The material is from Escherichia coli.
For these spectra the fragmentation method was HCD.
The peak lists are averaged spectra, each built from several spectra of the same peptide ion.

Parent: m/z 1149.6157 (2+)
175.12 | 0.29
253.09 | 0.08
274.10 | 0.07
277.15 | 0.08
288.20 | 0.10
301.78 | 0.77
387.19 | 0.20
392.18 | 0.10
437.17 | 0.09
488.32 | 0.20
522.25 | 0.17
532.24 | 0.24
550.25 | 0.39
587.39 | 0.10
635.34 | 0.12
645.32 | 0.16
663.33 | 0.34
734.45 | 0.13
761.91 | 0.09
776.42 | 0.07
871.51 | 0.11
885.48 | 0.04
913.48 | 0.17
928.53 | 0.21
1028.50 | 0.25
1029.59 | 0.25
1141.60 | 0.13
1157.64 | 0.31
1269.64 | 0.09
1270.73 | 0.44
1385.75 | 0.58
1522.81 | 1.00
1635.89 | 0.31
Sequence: LSADYLIHDLQTGHFVTVLR (99%)
Mods: none; Elemental formula: C105H164N28O30; Order not fixed by the main ion series: L1-D4, T17-V18
Peak annotations:
* 175.12 = y1
* 253.09 = internal-HD
* 274.10 = internal-SAD
* 277.15 = internal-YL
* 288.20 = y2
* 387.19 = b4
* 392.18 = internal-DYL
* 437.17 = internal-SADY
* 488.32 = y4
* 522.25 = a5
* 532.24 = b5-18
* 550.25 = b5
* 587.39 = y5
* 635.34 = a6
* 645.32 = b6-18
* 663.33 = b6
* 734.45 = y6
* 761.91 = y13^2
* 776.42 = b7
* 871.51 = y7
* 885.48 = a8
* 913.48 = b8
* 928.53 = y8
* 1028.50 = b9
* 1141.60 = b10
* 1157.64 = y10
* 1269.64 = b11
* 1270.73 = y11
* 1385.75 = y12
* 1522.81 = y13
* 1635.89 = y14